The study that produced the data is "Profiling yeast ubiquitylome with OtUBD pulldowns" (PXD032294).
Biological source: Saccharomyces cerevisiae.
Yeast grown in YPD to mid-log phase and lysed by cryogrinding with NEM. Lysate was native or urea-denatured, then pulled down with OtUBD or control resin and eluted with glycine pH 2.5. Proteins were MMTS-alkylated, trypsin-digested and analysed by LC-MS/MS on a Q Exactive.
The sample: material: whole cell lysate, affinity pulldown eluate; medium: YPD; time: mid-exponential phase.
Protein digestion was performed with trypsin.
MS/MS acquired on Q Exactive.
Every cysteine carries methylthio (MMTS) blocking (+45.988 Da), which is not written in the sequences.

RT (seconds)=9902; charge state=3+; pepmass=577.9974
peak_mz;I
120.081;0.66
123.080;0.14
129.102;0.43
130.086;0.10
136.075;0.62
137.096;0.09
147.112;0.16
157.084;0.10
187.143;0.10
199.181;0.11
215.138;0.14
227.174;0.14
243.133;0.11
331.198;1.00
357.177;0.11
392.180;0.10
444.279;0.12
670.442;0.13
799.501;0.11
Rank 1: LYDVVELTELIIPSK
Conf.: fairly confident
Precursor mass error: -0.1 ppm
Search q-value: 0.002
Protein match: Protein PSP1 (PSP1, P50896)
Protein positions: 639-653
Protein's organism: Saccharomyces cerevisiae
Fragment matches: 129.10 y1-18 | 130.09 y1-17 | 136.08 imm Y | 147.11 y1 | 187.14 internal-LT-28 | 199.18 internal-LI-28 | 215.14 internal-LT | 227.17 internal-LI | 243.13 internal-EL | 331.20 y3 | 392.18 b3 | 444.28 y4 | 670.44 y6 | 799.50 y7